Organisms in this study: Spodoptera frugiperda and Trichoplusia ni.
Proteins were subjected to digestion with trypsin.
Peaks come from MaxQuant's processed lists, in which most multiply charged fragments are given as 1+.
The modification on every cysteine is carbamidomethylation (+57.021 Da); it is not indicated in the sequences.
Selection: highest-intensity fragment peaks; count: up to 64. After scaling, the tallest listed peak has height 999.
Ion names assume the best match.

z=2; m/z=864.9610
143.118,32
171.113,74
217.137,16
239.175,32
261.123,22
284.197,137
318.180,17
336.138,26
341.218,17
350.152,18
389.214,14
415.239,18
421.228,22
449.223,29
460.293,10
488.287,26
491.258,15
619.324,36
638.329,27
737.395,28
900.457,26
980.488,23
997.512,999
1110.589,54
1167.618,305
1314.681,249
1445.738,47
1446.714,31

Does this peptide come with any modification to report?
Modifications to report: none.

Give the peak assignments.
491.258 [y4]; 638.329 [y5]; 737.395 [y6]; 900.457 [y7]; 997.512 [y8]; 1110.589 [y9]; 1167.618 [y10]; 1314.681 [y11]; 1445.738 [y12]; 171.113 [b2]; 284.197 [b3]; 415.239 [b4]; 619.324 [b6]; 980.488 [y8-17]; 143.118 [a2]; 261.123 [internal-PY]; 318.180 [internal-FGI]; 336.138 [internal-MFG]; 449.223 [internal-LMFG]

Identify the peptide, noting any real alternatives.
{"AVLMFGIPYVFTQSR": "very strong, 99%"}